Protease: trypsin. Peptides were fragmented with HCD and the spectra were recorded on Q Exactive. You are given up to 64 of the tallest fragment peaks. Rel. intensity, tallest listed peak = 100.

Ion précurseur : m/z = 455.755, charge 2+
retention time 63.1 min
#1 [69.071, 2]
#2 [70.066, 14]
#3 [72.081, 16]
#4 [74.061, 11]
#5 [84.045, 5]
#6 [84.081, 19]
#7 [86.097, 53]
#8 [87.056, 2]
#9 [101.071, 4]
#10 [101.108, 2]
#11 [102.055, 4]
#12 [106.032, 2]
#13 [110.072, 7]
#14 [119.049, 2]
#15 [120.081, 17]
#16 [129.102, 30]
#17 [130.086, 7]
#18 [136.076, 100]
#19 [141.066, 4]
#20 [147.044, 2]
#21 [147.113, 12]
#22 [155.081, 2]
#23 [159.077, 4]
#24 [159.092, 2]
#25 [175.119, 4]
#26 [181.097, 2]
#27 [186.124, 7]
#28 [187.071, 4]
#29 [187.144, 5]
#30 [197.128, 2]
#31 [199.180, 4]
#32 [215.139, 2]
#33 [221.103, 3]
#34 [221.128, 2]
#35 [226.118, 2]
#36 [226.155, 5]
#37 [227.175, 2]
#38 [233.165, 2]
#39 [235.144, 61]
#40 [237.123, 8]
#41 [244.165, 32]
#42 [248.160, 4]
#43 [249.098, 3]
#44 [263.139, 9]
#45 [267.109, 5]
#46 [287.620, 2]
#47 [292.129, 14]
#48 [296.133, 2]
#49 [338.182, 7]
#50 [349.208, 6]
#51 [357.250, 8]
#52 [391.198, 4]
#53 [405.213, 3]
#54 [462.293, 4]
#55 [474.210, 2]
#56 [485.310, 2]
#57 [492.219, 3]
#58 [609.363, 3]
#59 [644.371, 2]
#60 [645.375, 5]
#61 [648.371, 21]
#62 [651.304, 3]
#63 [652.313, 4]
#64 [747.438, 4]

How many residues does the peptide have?
Peptide length = 7 residues.

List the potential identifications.
1) YVYQLPK [near certain]

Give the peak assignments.
70.066: Imm-P, 72.081: Imm-V, 84.045: Imm-Q-NH3, 84.081: Imm-K-NH3, 86.097: Imm-L/I, 101.071: Imm-Q, 101.108: Imm-K, 129.102: y1-H2O, 130.086: y1-NH3, 136.076: Imm-Y, 147.113: y1, 226.155: y2-H2O, 235.144: a2, 244.165: y2, 263.139: b2, 292.129: YQ internal, 357.250: y3, 391.198: VYQ internal, 405.213: YQL internal, 485.310: y4, 648.371: y5, 747.438: y6

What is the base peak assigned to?
m/z 136.076 is identified as Imm-Y, representing the immonium ion of tyrosine.

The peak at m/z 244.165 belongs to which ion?
The identity of the m/z 244.165 peak is y2: the last 2 residues (PK), charge 1+.

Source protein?
Cadherin domain-containing protein (NEMVEDRAFT_v1g207195, A7S5P0), residues 146 to 152; it is shared, with other genes numbering 18.

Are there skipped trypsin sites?
Zero.